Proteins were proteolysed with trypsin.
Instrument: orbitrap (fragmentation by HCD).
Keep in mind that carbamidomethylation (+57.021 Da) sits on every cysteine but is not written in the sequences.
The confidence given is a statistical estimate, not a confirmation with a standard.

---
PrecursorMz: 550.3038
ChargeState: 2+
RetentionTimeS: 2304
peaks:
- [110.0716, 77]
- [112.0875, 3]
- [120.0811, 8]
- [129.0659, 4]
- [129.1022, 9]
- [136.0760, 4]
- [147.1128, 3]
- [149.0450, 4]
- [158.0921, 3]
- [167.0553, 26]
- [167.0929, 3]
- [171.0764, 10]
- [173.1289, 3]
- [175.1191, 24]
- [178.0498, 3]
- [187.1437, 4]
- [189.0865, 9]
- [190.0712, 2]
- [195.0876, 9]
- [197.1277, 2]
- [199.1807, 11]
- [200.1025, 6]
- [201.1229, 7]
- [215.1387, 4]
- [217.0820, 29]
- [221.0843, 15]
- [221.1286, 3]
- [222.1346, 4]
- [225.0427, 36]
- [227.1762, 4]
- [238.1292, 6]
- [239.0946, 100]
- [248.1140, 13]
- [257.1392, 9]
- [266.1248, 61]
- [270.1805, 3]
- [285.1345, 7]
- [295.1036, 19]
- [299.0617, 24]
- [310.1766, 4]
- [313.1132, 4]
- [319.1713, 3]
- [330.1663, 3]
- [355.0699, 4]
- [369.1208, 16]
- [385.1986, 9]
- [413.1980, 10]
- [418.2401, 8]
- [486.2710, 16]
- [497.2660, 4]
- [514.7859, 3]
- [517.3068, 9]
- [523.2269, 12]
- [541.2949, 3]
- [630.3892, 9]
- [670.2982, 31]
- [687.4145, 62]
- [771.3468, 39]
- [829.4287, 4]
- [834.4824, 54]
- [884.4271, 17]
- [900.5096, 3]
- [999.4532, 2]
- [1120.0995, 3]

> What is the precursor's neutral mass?
By the relation M = (m/z − 1.00728) × 2, M is 1098.593 Da.

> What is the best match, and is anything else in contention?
{"AGHFGLVVGSR": 0.99}

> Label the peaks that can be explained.
110.0716 immonium H, 687.4145 y7+, 266.1248 b3+, 834.4824 y8+, 175.1191 y1+, 486.2710 y9++, 248.1140 b3-H2O+, 413.1980 b4+, 517.3068 y5+, 257.1392 int(HF-CO), 195.0876 int(GH), 385.1986 a4+, 630.3892 y6+, 418.2401 y4+, 120.0811 immonium F, 285.1345 int(HF), 238.1292 a3+, 129.0659 b2+, 541.2949 p-H2O++, 514.7859 y10++, 167.0929 int(GH-CO), 319.1713 y3+, 112.0875 immonium R-NH3, 158.0921 y1-NH3+, 270.1805 int(GLV)
Probably co-isolated: TDITFTCSR, 2+, precursor 550.76. Ions: 217.0820 b2+, 330.1663 b3+, 523.2269 y4+, 670.2982 y5+, 771.3468 y6+, 884.4271 y7+, 999.4532 y8+